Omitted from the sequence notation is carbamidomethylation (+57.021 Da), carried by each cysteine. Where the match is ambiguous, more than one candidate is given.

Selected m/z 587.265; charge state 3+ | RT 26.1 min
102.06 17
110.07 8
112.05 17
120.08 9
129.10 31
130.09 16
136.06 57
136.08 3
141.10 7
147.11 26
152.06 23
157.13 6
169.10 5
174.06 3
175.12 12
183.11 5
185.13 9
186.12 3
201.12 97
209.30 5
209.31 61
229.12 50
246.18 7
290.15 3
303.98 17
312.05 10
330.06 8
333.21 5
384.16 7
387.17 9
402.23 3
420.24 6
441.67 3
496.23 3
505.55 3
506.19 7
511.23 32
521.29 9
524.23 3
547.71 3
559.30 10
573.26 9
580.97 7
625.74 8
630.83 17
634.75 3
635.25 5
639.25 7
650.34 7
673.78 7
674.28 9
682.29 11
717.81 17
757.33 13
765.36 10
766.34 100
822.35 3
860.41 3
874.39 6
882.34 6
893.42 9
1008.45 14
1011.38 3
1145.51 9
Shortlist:
  VEPAW(diox)HDQDETSSVK [fairly confident, 90%]
Molecular formula: C74H110N20O30 | Cleavages seen: 13 of 14 | Protein: La-related protein 1 (Larp1, Q6ZQ58) | Position in protein: 287-301 | Organism: Mus musculus | Residues the ladder does not order: V1-E2
Fragment assignments:
y13++ 766.34
a2 201.12
b2 229.12
y13+++ 511.23
y1-H2O 129.10
y1 147.11
Imm-E 102.06
y12++ 717.81
y1-NH3 130.09
y9 1008.45
y13-H2O++ 757.33
y11++ 682.29
y7 765.36
y8 893.42
y5 521.29
y10++ 573.26
y10 1145.51
internal PAW(diox) 387.17
y11-NH3++ isotope 674.28
Imm-H 110.07
internal PA-CO 141.10
y11-NH3++ 673.78
internal PAW(diox)HD 639.25
y6 650.34
y2 246.18
y4 420.24
internal PA 169.10
y3 333.21
internal PAW(diox)H 524.23
y4-H2O 402.23

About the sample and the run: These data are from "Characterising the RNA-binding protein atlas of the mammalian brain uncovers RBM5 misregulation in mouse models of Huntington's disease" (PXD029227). Biological source: Mus musculus. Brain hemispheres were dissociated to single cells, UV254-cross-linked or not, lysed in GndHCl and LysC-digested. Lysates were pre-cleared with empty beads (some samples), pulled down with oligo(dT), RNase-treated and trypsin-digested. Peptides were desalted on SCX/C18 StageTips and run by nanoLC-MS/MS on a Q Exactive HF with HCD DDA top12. Sample details: material: brain hemisphere dissociated cells; genotype: wild type (R6/2 littermate); treatment: UV cross-linked (254 nm); extract: oligo(dT) pull-down of RNA-bound peptides; method: Q Exactive HF, C18 nanoLC, DDA. The sample was digested using trypsin. Dissociation method: HCD.